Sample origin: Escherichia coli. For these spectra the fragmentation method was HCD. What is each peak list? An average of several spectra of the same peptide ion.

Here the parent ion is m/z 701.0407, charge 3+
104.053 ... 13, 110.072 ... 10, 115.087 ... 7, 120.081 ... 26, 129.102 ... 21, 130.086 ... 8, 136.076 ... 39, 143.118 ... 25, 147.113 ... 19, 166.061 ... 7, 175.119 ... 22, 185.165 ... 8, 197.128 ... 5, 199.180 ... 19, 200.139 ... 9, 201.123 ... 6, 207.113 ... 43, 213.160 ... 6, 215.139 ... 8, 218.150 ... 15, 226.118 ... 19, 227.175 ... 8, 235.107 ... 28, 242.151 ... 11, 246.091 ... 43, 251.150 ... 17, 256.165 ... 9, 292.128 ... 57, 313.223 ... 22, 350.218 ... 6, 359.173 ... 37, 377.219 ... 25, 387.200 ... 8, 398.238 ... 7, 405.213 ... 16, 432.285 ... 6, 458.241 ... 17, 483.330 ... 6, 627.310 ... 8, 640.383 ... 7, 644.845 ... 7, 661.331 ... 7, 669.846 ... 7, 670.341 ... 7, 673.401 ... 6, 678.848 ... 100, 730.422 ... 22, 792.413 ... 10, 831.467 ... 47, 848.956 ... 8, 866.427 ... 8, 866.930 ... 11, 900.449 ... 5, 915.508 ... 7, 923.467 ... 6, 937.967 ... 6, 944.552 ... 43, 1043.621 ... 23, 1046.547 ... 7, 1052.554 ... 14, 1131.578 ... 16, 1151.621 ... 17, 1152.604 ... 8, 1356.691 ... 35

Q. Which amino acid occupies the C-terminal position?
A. The residue is lysine (K).

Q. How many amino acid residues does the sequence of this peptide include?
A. 20 amino acid residues.

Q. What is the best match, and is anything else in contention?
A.
  AYGILGGIPQSEFQHATIAK	0.99

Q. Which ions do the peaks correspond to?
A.
110.072: immonium H
120.081: immonium F
129.102: y1-H2O
130.086: y1-NH3
136.076: immonium Y
147.113: y1
197.128: internal-TI-H2O
199.180: internal-IL-CO
200.139: y2-H2O
201.123: y2-NH3
207.113: a2
215.139: internal-TI
218.150: y2
226.118: internal-PQ
227.175: internal-IL
235.107: b2
292.128: b3
313.223: y3-H2O
377.219: a4
387.200: b4-H2O
405.213: b4
432.285: y4
640.383: y6
669.846: y12-H2O(2+)
670.341: y12-NH3(2+)
678.848: y12(2+)
792.413: y15(2+)
848.956: y16(2+)
915.508: y8
1131.578: y10
1356.691: y12

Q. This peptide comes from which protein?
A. Inducible lysine decarboxylase (cadA, P0A9H3), residues 268 to 287.

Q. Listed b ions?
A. b2, b3 and b4.